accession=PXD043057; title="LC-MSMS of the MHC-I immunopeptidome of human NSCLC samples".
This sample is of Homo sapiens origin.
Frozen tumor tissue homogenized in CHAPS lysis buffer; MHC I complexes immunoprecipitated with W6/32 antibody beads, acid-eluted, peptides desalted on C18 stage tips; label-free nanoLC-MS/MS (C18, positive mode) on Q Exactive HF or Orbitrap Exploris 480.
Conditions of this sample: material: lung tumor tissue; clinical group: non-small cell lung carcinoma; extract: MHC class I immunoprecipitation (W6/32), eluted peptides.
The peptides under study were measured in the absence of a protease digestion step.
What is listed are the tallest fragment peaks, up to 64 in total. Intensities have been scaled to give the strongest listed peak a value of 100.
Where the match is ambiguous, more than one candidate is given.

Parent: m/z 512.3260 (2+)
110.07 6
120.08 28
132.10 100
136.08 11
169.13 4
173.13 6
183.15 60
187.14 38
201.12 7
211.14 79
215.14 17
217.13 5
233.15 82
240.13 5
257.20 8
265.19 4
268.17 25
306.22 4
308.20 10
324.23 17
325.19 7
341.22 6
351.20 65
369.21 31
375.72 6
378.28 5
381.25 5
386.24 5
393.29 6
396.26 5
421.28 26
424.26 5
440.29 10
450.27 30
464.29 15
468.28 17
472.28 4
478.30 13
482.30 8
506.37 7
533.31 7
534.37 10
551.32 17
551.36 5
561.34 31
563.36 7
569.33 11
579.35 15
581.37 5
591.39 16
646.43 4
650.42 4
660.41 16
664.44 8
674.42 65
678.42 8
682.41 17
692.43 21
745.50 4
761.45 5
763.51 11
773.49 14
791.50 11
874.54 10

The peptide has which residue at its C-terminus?
Leucine or isoleucine, i.e. L/I.

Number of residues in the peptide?
Peptide length = 10 residues.

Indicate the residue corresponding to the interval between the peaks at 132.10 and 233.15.
The gap comes to 101.05. The residue that fits is threonine (T), residue mass 101.05.

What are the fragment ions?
{"y1": 132.10, "int TV-CO": 173.13, "a2": 183.15, "int TV": 201.12, "b2": 211.14, "y2-H2O": 215.14, "y2": 233.15, "int PLG": 268.17, "b3-H2O": 306.22, "int PLP": 308.20, "b3": 324.23, "int PLGT": 369.21, "int LPLG": 381.25, "a4": 393.29, "b4": 421.28, "int PLGTV": 468.28, "y5-H2O": 472.28, "int PLPLG": 478.30, "a5": 506.37, "b5": 534.37, "int PLGTVT": 569.33, "int PLPLGT": 579.35, "b6": 591.39, "a7": 664.44, "b7-H2O": 674.42, "y7-H2O": 682.41, "b7": 692.43, "a8": 763.51, "b8-H2O": 773.49, "b8": 791.50, "b9-H2O": 874.54}

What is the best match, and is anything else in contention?
IPLPLGTVTI (firm)

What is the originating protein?
Sodium/potassium-transporting ATPase subunit alpha-1 (ATP1A1, P05023), residues 798 to 807; number of other genes with the same peptide: 1.

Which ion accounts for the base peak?
At m/z 132.10: y1, corresponding to the last residue (I), charge 1+.

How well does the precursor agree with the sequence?
Referenced to the computed m/z of 512.3261, the error is -0.1 ppm.